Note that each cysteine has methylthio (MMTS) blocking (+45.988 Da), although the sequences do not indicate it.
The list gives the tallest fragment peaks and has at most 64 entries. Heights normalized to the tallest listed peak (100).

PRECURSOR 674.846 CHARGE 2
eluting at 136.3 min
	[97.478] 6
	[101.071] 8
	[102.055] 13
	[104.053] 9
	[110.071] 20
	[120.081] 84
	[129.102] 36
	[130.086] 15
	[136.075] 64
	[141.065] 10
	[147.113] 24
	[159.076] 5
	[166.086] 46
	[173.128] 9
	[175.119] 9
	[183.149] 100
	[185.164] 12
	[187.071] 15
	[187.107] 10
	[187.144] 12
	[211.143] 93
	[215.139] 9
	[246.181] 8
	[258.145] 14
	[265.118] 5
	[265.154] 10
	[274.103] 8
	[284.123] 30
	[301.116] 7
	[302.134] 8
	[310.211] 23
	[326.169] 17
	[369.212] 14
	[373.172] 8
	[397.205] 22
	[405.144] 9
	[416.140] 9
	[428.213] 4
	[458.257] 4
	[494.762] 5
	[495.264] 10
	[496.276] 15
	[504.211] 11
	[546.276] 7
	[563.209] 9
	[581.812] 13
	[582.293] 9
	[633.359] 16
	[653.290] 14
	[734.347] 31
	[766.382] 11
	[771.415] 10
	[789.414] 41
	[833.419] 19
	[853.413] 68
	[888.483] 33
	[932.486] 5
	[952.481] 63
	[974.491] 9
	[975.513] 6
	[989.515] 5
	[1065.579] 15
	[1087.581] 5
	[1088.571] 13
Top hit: ADPLVSLMM[+15.9949]VEK (toss-up, 55%); ADPLVSLM[+15.9949]MVEK (toss-up, 40%)
Positional isomers that this scan does not fully resolve.
Species: Saccharomyces cerevisiae | Measured neutral mass: 1347.677 Da
Matched peaks, taking the likeliest candidate:
m/z 102.055: immonium E
m/z 104.053: immonium M
m/z 129.102: y1-H2O+
m/z 130.086: y1-NH3+
m/z 147.113: y1+
m/z 159.076: a2+
m/z 187.071: b2+
m/z 258.145: y2-H2O+
m/z 284.123: b3+
m/z 310.211: int(PLV)
m/z 326.169: int(DPL)
m/z 369.212: a4+
m/z 397.205: b4+
m/z 458.257: y4-CH4SO+
m/z 496.276: b5+
m/z 581.812: y10++
m/z 653.290: y5+
m/z 766.382: y6+
m/z 789.414: y7-CH4SO+
m/z 853.413: y7+
m/z 888.483: y8-CH4SO+
m/z 952.481: y8+

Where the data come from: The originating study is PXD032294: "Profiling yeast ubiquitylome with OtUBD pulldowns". The sample comes from Saccharomyces cerevisiae. Sample conditions: material: whole cell lysate, affinity pulldown eluate; medium: YPD; time: mid-exponential phase. Proteins were cut into peptides with trypsin. Spectra were acquired on Q Exactive.